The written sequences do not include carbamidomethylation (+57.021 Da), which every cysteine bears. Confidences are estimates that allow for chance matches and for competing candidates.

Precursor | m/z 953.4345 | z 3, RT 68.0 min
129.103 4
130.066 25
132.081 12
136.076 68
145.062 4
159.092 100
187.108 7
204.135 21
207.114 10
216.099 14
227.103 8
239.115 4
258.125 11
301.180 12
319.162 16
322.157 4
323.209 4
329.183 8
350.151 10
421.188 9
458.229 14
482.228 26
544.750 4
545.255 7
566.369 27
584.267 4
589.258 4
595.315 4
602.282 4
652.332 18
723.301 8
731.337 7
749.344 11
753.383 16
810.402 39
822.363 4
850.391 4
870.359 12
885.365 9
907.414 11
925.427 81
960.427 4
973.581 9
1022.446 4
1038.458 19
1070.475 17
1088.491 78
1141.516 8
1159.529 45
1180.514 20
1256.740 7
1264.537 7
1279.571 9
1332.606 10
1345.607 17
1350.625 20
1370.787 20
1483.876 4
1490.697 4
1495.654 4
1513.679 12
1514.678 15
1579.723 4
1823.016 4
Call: SGALESGFTQSDVAYWAYN(+0.98)GTGLYDGK (prob. 99%)
Modifications: deamidation on N19
Calculated mass: 2857.2719 Da
Precursor mass error: +3.4 ppm
Matched intensity: 78%
Backbone bonds with an ion: 22 of 26
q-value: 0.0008
Interpreted peaks: imm. W at 159.092; y9+ at 925.427; y10+ at 1088.491; imm. Y at 136.076; y11+ at 1159.529; y8+ at 810.402; y4+ at 482.228; y2+ at 204.135; b12+ at 1180.514; b14+ at 1350.625; y6+ at 652.332; y10-H2O+ at 1070.475; y12+ at 1345.607; y3+ at 319.162; y7+ at 753.383; b15+ isotope at 1514.678; b3+ at 216.099; b5+ at 458.229; b15+ at 1513.679; internal WA at 258.125; b8+ at 749.344; y9-H2O+ at 907.414; b14-H2O+ at 1332.606; internal YW at 350.151; b13+ at 1279.571; internal AYW at 421.188; y11-H2O+ at 1141.516; b4+ at 329.183; b6+ at 545.255; y2-NH3+ at 187.108; b8-H2O+ at 731.337; b2+ at 145.062; b15-H2O+ at 1495.654; y10++ at 544.750; b9+ at 850.391; y1-H2O+ at 129.103; b7+ at 602.282; b10-H2O+ at 960.427; internal YW-CO at 322.157; y14+ at 1579.723; b7-H2O+ at 584.267; y5+ at 595.315

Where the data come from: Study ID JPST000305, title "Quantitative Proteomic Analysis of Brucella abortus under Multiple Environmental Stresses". Species sampled: Brucella abortus. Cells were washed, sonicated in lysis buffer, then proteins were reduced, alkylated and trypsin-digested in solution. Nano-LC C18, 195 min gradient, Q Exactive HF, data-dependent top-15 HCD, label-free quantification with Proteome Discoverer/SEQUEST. Experimental condition: strain: 104-M; material: cells. Cleavage enzyme: trypsin.